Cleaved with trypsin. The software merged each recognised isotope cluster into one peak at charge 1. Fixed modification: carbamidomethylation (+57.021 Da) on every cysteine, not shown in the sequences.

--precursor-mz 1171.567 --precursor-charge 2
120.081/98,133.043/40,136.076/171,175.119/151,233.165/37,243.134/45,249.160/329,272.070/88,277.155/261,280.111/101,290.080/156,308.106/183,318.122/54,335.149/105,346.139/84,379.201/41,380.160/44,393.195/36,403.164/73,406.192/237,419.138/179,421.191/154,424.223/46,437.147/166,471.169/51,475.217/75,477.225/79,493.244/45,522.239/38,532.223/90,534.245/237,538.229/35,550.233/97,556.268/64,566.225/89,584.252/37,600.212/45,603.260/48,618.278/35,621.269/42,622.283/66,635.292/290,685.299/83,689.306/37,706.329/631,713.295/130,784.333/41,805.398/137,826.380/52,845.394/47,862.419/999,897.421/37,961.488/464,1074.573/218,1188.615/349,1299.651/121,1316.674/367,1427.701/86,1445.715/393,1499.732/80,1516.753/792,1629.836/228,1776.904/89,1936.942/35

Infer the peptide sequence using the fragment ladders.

Converting the precursor at m/z 1171.567 (2+) to neutral mass gives 2341.119 Da.

From a start of water plus a proton (19.018), the y ions read from the C-terminal end:
y1 175.119: +156.101 = R
y2 335.149: +160.030 = C(+57.02)
y4 477.225: +142.076 = possibly A + A
y5 534.245: +57.020 = G
y6 635.292: +101.047 = T
y7 706.329: +71.037 = A
y8 805.398: +99.069 = V
y9 862.419: +57.021 = G
y10 961.488: +99.069 = V
y11 1074.573: +113.085 = L/I
y12 1188.615: +114.042 = N
y13 1316.674: +128.059 = Q
y14 1445.715: +129.041 = E
y15 1516.753: +71.038 = A
y16 1629.836: +113.083 = L/I
y17 1776.904: +147.068 = F
From the final y ion to the whole peptide (MH+): 565.22 = an unresolved gap

b-ion ladder, read starting at the N-terminus, from a single proton (1.007):
b2 277.155: +276.148 = maybe L/I + Y; order not shown
b4 566.225: +289.070 = maybe C(+57.02) + E; order not shown
b5 713.295: +147.070 = F
b6 826.380: +113.085 = L/I
b7 897.421: +71.041 = A
b(n) 1936.942: +1039.521 = an unresolved gap
What remains between the final b ion and the whole peptide (MH+, less water)? 387.17 = an unresolved gap

b 1936.942 plus y 477.225 differs from the neutral mass plus two protons by 71.03 = A
b 1936.942 plus y 335.149 differs from the neutral mass plus two protons by 71.04 = A

These steps get as far as (276.148 Da)(289.070 Da)FLAEQNLVGVATGAACR, leaving the gaps open. I and L are not distinguished.

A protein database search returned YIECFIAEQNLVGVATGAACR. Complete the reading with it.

The gap of 276.148 is YI, calculated 276.147.
The gap of 289.070 is EC(+57.02), calculated 289.073.
Peptide mass: 2341.119 Da (calculated).

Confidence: confident, 99%
Fragment matches: 862.419 is y9 | 1516.753 is y15 | 706.329 is y7 | 961.488 is y10 | 1445.715 is y14 | 1316.674 is y13 | 1188.615 is y12 | 249.160 is a2 | 635.292 is y6 | 277.155 is b2 | 534.245 is y5 | 1629.836 is y16 | 1074.573 is y11 | 308.106 is internal CF | 419.138 is internal ECF-18 | 136.076 is imm Y | 437.147 is internal ECF | 290.080 is internal EC | 421.191 is internal CFI | 175.119 is y1 | 805.398 is y8 | 713.295 is b5 | 1299.651 is y13-17 | 335.149 is y2 | 280.111 is internal CF-28 | 120.081 is imm F | 550.233 is internal IECF | 1776.904 is y17 | 566.225 is b4 | 272.070 is internal EC-18 | 1427.701 is y14-18 | 685.299 is a5 | 1499.732 is y15-17 | 477.225 is y4 | 403.164 is internal IEC | 318.122 is y2-17 | 826.380 is b6 | 845.394 is y9-17 | 243.134 is internal IE | 133.043 is imm C(cam) | 689.306 is y7-17 | 897.421 is b7 | 538.229 is a4 | 1936.942 is b18